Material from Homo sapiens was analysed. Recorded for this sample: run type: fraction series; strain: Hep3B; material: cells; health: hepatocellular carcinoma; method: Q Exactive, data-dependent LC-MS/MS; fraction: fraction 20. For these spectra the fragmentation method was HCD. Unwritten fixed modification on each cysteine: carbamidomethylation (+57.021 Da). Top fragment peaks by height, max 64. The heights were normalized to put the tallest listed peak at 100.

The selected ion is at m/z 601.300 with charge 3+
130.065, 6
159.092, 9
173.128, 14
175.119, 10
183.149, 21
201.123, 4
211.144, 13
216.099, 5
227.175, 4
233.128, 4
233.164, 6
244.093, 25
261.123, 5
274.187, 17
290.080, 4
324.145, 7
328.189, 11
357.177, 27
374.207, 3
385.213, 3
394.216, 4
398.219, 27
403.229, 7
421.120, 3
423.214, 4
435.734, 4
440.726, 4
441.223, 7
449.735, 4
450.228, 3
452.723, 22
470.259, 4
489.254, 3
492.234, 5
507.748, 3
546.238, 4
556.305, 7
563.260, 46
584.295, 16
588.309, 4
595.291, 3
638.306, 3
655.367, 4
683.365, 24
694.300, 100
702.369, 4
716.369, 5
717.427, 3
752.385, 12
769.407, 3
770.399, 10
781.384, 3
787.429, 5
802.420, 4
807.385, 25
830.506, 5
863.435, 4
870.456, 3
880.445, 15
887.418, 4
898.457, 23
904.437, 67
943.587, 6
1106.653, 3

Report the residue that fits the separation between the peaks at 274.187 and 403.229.
Delta = 129.042; match: glutamate (E) (residue mass 129.043).

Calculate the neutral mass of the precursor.
1800.878 Da; that is (m/z − 1.00728) times 3.

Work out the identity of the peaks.
175.119 y1
274.187 y2
403.229 y3
563.260 y4
694.300 y5
807.385 y6
904.437 y7
452.723 y7^2+
398.219 b3
584.295 b4
683.365 b5
770.399 b6
898.457 b7
449.735 b7^2+
546.238 y4-NH3
887.418 y7-NH3
507.748 y8-H2O^2+
752.385 b6-H2O
880.445 b7-H2O
440.726 b7-H2O^2+
441.223 b7-NH3^2+
489.254 b8-H2O^2+
233.164 a2
556.305 a4
655.367 a5
870.456 a7
595.291 precursor-H2O^3+
183.149 internal PL-CO
211.144 internal PL
216.099 internal SQ
290.080 internal CE
324.145 internal HW
421.120 internal MCE
423.214 internal HWV
159.092 imm W

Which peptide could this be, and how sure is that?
{"FIHWVSQPLMCEVR": 0.99}